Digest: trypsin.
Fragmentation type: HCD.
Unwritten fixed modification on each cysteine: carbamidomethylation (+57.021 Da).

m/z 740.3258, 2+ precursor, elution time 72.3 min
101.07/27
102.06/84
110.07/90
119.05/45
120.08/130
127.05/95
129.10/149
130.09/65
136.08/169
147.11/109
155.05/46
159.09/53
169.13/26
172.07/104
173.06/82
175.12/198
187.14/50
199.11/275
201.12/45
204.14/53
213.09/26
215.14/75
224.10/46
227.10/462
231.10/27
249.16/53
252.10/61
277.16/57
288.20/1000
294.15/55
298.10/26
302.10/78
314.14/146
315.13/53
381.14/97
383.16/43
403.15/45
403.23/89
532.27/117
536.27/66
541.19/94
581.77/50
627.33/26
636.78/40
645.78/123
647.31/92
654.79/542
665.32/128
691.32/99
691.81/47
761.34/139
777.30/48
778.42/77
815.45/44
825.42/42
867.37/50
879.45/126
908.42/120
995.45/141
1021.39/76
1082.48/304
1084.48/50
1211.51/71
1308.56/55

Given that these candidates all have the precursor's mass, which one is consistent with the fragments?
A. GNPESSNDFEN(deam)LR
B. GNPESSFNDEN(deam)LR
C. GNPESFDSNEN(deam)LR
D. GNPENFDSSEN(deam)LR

B
Per candidate, the matched b and y ions number 11 for A, 13 for B, 10 for C and 9 for D.

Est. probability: 99%
Peak assignments: 102.06 imm E; 120.08 imm F; 155.05 b2-17; 172.07 b2; 175.12 y1; 199.11 PE-28 internal; 227.10 PE internal; 252.10 b3-17; 288.20 y2; 314.14 PES internal; 381.14 b4-17; 403.23 y3; 532.27 y4; 645.78 y11-18(2+); 647.31 y5; 654.79 y11(2+); 761.34 y6; 908.42 y7; 995.45 y8; 1082.48 y9; 1211.51 y10; 1308.56 y11